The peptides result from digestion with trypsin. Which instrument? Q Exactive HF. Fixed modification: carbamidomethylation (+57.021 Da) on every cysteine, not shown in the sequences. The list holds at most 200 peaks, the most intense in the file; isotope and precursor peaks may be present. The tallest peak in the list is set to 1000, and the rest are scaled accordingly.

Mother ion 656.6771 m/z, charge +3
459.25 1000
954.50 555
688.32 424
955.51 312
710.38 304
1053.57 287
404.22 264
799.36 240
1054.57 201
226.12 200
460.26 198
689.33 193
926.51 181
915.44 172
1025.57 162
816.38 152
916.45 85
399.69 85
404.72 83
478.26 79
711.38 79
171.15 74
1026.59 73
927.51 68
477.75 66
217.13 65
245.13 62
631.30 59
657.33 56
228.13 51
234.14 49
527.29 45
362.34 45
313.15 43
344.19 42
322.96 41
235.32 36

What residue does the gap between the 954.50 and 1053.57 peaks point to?
Gap of 99.07 observed, consistent with residue mass 99.07 for valine (V).

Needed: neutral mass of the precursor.
By the relation M = (m/z − 1.00728) × 3, M is 1967.009 Da.

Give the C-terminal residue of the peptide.
It is lysine (K).

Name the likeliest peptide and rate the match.
VVREPQ[+0.9840]PFVVQGGDPQSK
Reliability: 90%

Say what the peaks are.
234.14 = y2 +SK; 459.25 = y4 +PQ; 631.30 = y6 +GD; 688.32 = y7 +G; 816.38 = y8 +Q; 915.44 = y9 +V; 710.38 = b6; 404.22 = b7^2 +P; 954.50 = b8 +F; 477.75 = b8^2; 1053.57 = b9 +V; 527.29 = b9^2; 344.19 = y3-H2O; 799.36 = y8-NH3; 399.69 = y8-H2O^2; 171.15 = a2; 1025.57 = a9; 217.13 = int. PF-CO; 226.12 = int. PQ; 228.13 = int. VQ; 245.13 = int. PF; 313.15 = int. PQS; 404.72 = b7^2 isotope; 460.26 = y4 isotope; 478.26 = b8^2 isotope; 689.33 = y7 isotope; 711.38 = b6 isotope; 916.45 = y9 isotope; 955.51 = b8 isotope; 1054.57 = b9 isotope

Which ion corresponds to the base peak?
m/z 459.25 is identified as y4, representing the last 4 residues (PQSK), charge 1+.

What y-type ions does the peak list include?
y2, y4, y6, y7, y8 and y9.